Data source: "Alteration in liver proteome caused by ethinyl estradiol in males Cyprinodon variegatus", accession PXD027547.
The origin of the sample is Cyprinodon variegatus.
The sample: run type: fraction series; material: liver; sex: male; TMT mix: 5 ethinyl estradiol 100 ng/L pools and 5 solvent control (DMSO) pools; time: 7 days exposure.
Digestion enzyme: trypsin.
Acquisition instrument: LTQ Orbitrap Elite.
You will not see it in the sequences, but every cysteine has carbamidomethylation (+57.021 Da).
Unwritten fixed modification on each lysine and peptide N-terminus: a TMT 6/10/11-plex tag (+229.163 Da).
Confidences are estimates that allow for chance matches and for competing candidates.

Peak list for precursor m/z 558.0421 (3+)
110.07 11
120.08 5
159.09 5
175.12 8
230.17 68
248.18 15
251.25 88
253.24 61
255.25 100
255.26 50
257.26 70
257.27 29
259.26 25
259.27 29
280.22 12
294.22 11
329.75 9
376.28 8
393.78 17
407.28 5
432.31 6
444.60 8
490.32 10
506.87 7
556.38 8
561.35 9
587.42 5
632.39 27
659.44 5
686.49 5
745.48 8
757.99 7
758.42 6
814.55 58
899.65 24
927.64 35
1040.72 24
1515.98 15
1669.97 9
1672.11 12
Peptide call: KVQLIAANK
Assignment confidence: 0.99
Could also be: n/a
Elemental formula: C68[13C]12H141N16[15N]3O18 | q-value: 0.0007 | Species: Cyprinodon variegatus | Observed mass: 1671.104 Da
Annotated peaks:
230.17 → cleaved tag
294.22 → b1^2+
376.28 → y1
490.32 → y2
556.38 → b6^2+
561.35 → y3
587.42 → b1
632.39 → y4
686.49 → b2
745.48 → y5
814.55 → b3
899.65 → a4
927.64 → b4
1040.72 → b5
1672.11 → parent